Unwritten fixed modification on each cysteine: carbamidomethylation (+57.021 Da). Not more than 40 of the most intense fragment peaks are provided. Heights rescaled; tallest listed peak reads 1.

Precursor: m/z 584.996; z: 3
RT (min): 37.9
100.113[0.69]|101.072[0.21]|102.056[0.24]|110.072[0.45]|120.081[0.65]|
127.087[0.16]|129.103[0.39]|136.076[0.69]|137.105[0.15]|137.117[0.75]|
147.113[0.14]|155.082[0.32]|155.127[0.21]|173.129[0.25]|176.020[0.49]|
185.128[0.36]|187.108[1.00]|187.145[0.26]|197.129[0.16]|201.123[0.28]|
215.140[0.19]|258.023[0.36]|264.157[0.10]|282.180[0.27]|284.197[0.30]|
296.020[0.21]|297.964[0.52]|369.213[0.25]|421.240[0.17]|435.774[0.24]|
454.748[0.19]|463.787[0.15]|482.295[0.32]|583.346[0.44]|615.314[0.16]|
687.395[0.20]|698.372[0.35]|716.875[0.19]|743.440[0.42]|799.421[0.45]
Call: K(+8)GEK(+8)DIPGLTDTTVPR(+10) (99%)
Modified residues: a heavy SILAC label on K1, a heavy SILAC label on K4 and a heavy SILAC label on R16
Backbone bonds with an ion: 8 of 15
Stretches of unproven order: K1-I6, P7-G8, T13-V14
Peak annotations:
m/z 799.421: y7
m/z 583.346: y5
m/z 185.128: y1
m/z 698.372: y6
m/z 482.295: y4
m/z 282.180: y2
m/z 102.056: E immonium
m/z 687.395: b6
m/z 421.240: b8(2+)

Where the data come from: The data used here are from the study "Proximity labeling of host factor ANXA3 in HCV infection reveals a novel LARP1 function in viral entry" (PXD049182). The sample: organism: Homo sapiens; hepatitis C virus; strain: Huh7.5; material: cell lysate streptavidin pull-down; extract: biotinylated proteins, streptavidin enrichment, in-gel trypsin digest. Proteins were cut into peptides with trypsin. Tandem mass spectra were obtained on Q Exactive by means of HCD fragmentation.